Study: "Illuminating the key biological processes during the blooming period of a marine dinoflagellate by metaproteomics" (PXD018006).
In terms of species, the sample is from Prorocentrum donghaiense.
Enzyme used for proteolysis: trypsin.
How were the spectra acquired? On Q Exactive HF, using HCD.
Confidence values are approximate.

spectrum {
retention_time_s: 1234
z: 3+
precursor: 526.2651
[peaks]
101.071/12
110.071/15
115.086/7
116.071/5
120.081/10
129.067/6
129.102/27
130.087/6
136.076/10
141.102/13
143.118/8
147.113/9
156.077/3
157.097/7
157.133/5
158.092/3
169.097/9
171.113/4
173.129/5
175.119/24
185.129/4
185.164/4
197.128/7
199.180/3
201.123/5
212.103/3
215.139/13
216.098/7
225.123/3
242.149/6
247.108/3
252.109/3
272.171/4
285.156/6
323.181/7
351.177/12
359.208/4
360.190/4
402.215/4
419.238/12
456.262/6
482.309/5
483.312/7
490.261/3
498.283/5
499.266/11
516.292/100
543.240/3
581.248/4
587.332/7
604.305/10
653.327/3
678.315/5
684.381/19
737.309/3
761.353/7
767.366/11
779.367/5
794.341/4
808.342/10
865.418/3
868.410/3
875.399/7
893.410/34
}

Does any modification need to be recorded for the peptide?
No reportable modification.

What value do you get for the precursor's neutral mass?
Computed: 1575.773 Da. Method: (m/z − 1.00728) × 3.

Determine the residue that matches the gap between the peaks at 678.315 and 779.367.
The match is threonine (T): gap 101.052, residue mass 101.048.

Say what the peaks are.
ion	m/z
y1	175.119
y3	419.238
y4	516.292
y5	587.332
y6	684.381
b2	157.097
b4	351.177
b7	678.315
b8	779.367
b9	893.410
y1-NH3	158.092
y3-NH3	402.215
y4-H2O	498.283
y4-NH3	499.266
b8-H2O	761.353
b9-H2O	875.399
a2	129.102
a4	323.181
a9	865.418
PA-CO internal	141.102
PA internal	169.097
NP internal	212.103
TN internal	216.098
GGH internal	252.109
PTETN internal	543.240
Imm-H	110.071
Imm-F	120.081

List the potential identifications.
VGGHPTETNPAPPFR (firm)

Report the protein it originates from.
Rhodanese domain-containing protein (PCOR1329_LOCUS43293, A0ABN9TXI8, Prorocentrum cordatum), residues 1275 to 1289.

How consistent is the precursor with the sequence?
From the calculated m/z, 526.2671, an error of -3.7 ppm follows.

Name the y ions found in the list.
y1, y3, y4, y5 and y6.

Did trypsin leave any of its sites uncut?
No missed sites.